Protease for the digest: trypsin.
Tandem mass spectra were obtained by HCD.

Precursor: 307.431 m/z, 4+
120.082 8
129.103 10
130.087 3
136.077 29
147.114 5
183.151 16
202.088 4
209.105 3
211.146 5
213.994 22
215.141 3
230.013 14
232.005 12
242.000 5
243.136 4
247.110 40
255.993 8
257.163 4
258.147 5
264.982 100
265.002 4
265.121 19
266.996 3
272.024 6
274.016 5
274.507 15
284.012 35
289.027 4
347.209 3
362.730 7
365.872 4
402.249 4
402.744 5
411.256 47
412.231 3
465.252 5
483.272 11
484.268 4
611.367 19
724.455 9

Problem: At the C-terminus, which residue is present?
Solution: Lysine, i.e. K.

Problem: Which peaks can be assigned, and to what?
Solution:
147.114,y1
412.231,y3
483.272,y4
611.367,y5
724.455,y6
362.730,y6++
411.256,y7++
274.507,y7+++
243.136,b2
129.103,y1-H2O
130.087,y1-NH3
257.163,y2-H2O
258.147,y2-NH3
402.744,y7-NH3++
215.141,a2
136.077,imm Y

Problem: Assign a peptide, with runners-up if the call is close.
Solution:
1. IEYPLKAHQK 99%

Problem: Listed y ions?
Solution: y1, y3, y4, y5, y6 and y7.

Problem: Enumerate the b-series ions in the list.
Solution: b2.

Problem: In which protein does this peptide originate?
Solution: Hypoxia-inducible factor 1-alpha inhibitor (HIF1AN, Q9NWT6), residues 306 to 315.

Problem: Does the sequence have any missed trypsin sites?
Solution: Missed cleavages: 1; C-terminal to K6.